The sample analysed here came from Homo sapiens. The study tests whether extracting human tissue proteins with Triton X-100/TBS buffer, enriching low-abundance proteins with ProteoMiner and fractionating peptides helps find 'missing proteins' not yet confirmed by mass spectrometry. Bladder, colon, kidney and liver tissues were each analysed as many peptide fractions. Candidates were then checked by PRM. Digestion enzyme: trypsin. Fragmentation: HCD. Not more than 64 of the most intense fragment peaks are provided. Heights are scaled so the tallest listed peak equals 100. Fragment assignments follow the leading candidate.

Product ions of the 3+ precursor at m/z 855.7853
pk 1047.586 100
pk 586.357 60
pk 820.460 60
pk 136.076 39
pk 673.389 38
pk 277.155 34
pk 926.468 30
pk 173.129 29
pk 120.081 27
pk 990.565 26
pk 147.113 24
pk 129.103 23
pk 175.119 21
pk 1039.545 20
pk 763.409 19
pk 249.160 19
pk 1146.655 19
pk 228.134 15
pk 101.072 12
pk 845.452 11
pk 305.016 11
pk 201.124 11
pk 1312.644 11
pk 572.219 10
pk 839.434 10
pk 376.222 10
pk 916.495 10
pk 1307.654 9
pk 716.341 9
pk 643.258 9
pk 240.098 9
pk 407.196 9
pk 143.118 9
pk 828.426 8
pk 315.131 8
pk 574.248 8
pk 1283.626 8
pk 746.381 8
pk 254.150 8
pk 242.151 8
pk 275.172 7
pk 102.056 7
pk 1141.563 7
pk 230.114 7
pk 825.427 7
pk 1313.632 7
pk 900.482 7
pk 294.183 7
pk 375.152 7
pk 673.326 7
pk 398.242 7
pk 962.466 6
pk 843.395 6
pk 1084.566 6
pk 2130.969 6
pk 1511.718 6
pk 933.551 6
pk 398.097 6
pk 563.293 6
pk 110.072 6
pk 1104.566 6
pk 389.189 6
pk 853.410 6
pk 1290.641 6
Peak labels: 147.113 y1 +K, 275.172 y2 +Q, 586.357 y5 +PLT, 673.389 y6 +S, 820.460 y7 +F, 933.551 y8 +I, 990.565 y9 +G, 1047.586 y10 +G, 1146.655 y11 +V, 277.155 b2 +LY, 376.222 b3 +V, 746.381 b7, 845.452 b8 +V, 916.495 b9 +A, 1104.566 b11 +TS, 1290.641 b13 +GE, 129.103 y1-18, 828.426 b8-17, 249.160 a2, 228.134 QV internal, 230.114 TQ internal, 315.131 GEQ internal, 375.152 TSGE internal, 101.072 Imm-Q, 102.056 Imm-E, 120.081 Imm-F, 136.076 Imm-Y
Best candidate: LYVNGAQVATSGEQVGGIFSPLTQK selected as M+1 (prob. 0.90)
Modifications: none | Molecular formula: C114H182N30O37 | Backbone bonds with an ion: 16 of 24 | Protein: Pappalysin-1 (PAPPA, Q13219) | Protein's organism: Homo sapiens | Observed mass: 2564.334 Da (M+1 peak)
Looks chimeric with: SLGGNDELSATFLEMK (2+, m/z 856.41): 201.124 b2, 407.196 y3, 839.434 y7, 926.468 y8, 1283.626 y11, 1511.718 y14